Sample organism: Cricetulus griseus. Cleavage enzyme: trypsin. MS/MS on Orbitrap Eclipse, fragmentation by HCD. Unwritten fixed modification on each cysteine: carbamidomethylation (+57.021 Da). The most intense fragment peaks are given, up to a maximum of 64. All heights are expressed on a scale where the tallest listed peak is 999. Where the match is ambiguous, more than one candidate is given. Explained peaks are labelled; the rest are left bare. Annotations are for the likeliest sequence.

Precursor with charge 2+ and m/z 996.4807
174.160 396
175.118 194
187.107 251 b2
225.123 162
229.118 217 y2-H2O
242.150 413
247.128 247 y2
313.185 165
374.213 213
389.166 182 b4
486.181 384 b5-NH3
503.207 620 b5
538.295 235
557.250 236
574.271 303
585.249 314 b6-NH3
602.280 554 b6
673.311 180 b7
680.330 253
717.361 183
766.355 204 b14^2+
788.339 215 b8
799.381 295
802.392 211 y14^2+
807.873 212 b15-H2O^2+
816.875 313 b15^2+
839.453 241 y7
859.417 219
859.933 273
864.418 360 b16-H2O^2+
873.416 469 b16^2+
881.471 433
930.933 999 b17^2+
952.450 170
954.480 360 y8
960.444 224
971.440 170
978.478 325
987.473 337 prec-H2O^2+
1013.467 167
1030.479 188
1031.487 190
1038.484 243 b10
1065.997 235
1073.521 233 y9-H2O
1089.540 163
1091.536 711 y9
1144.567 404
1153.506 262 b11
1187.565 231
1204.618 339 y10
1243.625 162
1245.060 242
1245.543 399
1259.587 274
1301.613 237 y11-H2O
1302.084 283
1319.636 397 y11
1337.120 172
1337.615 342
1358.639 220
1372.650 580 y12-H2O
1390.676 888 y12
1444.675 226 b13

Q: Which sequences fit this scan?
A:
  VSSDNVADLHDKYSTLDL | firm

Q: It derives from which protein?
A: Proteasome subunit beta (Psmb5, G3HRD9), residues 246 to 263.

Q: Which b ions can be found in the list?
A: b2, b4, b5, b6, b7, b8, b10, b11, b13, b14, b15, b16 and b17.

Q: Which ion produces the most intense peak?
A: The signal at m/z 930.933 is annotated b17^2+: the first 17 residues (VSSDNVADLHDKYSTLD), charge 2+.